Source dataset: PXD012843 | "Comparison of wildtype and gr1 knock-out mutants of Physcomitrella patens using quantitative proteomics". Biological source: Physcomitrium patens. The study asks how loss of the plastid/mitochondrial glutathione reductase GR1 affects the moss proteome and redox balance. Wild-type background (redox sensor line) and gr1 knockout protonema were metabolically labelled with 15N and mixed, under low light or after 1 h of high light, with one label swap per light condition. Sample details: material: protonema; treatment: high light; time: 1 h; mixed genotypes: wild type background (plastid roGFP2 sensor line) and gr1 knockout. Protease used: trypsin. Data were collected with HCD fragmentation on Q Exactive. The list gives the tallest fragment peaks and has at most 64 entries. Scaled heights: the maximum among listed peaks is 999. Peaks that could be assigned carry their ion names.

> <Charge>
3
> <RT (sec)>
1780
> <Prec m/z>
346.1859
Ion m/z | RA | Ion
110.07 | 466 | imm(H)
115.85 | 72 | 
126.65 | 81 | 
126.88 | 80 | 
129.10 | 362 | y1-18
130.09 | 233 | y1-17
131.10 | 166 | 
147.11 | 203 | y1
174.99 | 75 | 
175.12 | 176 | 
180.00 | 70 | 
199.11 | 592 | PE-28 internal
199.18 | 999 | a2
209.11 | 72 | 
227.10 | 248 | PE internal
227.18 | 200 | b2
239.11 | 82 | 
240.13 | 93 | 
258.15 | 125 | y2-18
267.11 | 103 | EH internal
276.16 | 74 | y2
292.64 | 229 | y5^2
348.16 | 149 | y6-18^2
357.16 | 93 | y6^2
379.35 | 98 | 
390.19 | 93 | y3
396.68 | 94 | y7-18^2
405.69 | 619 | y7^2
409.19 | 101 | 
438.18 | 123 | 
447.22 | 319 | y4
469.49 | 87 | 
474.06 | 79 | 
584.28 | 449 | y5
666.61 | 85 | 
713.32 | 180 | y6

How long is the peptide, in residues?
The peptide has 9 residues.

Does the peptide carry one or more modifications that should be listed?
No.

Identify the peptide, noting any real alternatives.
LLPEHGNEK, secure, 99%